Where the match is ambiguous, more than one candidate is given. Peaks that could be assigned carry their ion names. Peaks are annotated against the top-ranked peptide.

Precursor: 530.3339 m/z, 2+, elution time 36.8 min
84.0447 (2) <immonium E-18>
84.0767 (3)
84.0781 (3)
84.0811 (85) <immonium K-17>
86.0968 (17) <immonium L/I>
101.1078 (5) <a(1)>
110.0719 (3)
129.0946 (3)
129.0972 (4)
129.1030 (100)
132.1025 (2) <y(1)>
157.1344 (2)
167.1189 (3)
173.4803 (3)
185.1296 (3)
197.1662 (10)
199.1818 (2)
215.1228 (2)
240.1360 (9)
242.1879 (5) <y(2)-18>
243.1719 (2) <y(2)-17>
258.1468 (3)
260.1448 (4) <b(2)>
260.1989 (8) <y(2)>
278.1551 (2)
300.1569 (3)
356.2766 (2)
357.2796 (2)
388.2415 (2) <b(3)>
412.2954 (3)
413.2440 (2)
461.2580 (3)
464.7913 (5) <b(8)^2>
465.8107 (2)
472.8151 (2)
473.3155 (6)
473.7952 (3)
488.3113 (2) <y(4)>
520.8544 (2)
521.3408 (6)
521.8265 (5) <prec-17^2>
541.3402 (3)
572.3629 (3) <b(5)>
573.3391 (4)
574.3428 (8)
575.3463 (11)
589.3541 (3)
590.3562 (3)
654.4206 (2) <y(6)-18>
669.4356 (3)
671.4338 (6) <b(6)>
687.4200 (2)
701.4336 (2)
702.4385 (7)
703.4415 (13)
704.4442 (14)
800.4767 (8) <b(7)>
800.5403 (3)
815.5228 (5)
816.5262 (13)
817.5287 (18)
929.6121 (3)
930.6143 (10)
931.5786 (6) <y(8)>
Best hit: KMKAIVEKL (prob. 0.99)
PTMs: none; Theoretical neutral mass: 1058.6522 Da; Bond coverage: 7 of 8; Precursor neutral mass: 1058.653 Da; Order not fixed by the main ion series: A4-I5

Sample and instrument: The sample was prepared from Homo sapiens. The peptides went into the measurement without being digested by a protease. The peptide ions were fragmented by HCD; the mass spectrometer was Orbitrap Fusion.